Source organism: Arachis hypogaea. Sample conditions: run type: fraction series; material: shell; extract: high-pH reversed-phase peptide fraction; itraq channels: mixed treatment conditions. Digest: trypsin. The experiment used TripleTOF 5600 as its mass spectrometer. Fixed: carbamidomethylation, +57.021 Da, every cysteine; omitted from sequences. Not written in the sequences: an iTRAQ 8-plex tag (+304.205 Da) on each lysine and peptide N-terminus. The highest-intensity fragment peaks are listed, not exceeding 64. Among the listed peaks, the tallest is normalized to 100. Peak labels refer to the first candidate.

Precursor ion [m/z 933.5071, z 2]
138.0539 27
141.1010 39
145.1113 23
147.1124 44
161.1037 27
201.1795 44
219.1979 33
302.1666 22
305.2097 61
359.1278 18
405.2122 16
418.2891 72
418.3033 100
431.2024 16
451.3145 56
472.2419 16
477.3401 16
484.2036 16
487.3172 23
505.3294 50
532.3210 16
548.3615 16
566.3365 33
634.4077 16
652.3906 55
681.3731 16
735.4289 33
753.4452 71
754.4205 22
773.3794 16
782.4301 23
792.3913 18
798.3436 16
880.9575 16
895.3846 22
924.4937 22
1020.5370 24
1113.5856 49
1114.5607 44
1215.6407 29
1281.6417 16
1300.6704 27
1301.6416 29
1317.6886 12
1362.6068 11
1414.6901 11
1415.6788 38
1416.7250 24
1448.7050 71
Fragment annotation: 451.3145 -> y1 +K, 566.3365 -> y2 +D, 681.3731 -> y3 +D, 782.4301 -> y4 +T, 1113.5856 -> y7 +PSF, 1448.7050 -> y10 +SFT, 418.3033 -> b1 +L, 505.3294 -> b2 +S, 652.3906 -> b3 +F, 753.4452 -> b4 +T, 1300.6704 -> b9, 1415.6788 -> b10 +D, 487.3172 -> b2-H2O, 735.4289 -> b4-H2O, 477.3401 -> a2, 924.4937 -> precursor-H2O(2+), 305.2097 -> whole tag
Call: LSFTPSFTDDK
Estimated confidence: 99%
Also possible: none found
Mods: only the fixed ones | Chemical formula: C71[13C]14H132N18[15N]2O26 | Cleavages seen: 8 of 10 | Neutral mass: 1865.000 Da | Residues the ladder does not order: P5-F7